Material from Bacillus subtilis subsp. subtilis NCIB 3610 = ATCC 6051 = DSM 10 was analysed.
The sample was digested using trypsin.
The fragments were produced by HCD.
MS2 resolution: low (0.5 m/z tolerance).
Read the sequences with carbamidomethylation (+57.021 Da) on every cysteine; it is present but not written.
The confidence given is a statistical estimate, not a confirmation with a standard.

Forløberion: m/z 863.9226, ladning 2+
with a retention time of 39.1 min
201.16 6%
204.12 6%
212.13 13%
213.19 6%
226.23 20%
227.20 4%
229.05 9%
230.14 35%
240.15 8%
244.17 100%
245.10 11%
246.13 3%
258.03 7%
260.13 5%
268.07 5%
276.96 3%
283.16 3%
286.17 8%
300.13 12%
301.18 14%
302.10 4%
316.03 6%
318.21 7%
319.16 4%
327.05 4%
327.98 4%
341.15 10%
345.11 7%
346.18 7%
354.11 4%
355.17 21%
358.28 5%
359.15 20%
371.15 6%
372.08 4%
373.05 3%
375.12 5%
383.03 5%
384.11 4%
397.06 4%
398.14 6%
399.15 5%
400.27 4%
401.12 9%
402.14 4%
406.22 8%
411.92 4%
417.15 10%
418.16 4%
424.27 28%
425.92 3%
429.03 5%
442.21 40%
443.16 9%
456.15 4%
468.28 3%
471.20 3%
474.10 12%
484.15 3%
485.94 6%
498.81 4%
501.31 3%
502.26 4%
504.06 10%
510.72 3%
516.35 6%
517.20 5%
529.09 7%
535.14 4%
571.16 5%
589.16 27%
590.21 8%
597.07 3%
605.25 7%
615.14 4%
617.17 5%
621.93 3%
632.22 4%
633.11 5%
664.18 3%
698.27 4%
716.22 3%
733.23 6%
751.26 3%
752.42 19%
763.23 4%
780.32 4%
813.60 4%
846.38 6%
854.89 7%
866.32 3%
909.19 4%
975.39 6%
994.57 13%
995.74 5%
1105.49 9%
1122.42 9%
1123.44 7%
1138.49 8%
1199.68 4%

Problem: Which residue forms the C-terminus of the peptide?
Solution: That is lysine (K).

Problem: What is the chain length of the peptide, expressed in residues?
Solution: Length: 14 residues.

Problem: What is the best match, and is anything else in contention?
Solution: TKEDMQELYFPTPK (prob. 0.99)

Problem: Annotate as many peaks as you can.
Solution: 212.13 [b2-H2O], 230.14 [b2], 244.17 [y2], 341.15 [b3-H2O], 345.11 [y3], 359.15 [b3], 424.27 [y4-H2O or y7-H2O^2], 442.21 [y4], 443.16 [y4 M+1], 456.15 [b4-H2O], 474.10 [b4], 589.16 [y5], 590.21 [y5 M+1], 605.25 [b5], 716.22 [b6-NH3], 733.23 [b6], 752.42 [y6], 975.39 [b8], 994.57 [y8], 995.74 [y8 M+1], 1105.49 [y9-NH3], 1122.42 [y9], 1123.44 [y9 M+1], 1138.49 [b9]

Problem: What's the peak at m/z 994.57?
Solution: Ion: y8. m/z: 994.57. Corresponds to the last 8 residues (ELYFPTPK), charge 1+.

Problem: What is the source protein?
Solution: H2HPP isomerase (bacB, P39639), residues 3 to 16.

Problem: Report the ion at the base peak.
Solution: The identity of the m/z 244.17 peak is y2: the last 2 residues (PK), charge 1+.

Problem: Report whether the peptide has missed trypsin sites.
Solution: 1 missed, following K2.